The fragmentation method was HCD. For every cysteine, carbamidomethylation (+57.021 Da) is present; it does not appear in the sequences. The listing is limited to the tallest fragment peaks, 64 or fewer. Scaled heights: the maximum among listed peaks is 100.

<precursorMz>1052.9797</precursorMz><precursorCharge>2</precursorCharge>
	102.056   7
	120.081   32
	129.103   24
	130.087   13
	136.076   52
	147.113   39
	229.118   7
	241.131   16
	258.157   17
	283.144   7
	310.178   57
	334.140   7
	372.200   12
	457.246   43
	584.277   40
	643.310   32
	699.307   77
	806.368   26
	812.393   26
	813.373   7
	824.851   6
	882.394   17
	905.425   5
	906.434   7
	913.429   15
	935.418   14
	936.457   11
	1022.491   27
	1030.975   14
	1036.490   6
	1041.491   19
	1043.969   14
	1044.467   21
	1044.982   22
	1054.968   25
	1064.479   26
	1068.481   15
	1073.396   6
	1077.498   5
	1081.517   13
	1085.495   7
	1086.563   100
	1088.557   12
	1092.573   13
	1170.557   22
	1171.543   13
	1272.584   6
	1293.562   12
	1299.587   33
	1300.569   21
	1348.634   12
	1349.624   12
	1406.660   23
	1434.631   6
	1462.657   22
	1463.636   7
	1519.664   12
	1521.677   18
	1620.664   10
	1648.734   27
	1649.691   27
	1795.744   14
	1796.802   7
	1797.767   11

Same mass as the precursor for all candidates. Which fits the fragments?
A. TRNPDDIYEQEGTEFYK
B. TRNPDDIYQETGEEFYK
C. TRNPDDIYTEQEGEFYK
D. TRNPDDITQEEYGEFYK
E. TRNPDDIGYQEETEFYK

The answer is D.

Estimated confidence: 99%
Interpreted peaks:
102.06,Imm-E
120.08,Imm-F
129.10,y1-H2O+
130.09,y1-NH3+
136.08,Imm-Y
147.11,y1+
229.12,int(DI)
241.13,b2-NH3+
258.16,b2+
310.18,y2+
334.14,int(GEF)
372.20,b3+
457.25,y3+
584.28,b5+
643.31,y5+
699.31,b6+
806.37,y6+
812.39,b7+
824.85,b14++
913.43,b8+
935.42,y7+
1041.49,b9+
1043.97,p-H2O++
1044.47,p-NH3++
1170.56,b10+
1293.56,y10+
1299.59,b11+
1406.66,y11+
1462.66,b12+
1519.66,b13+
1521.68,y12+
1648.73,b14+
1795.74,b15+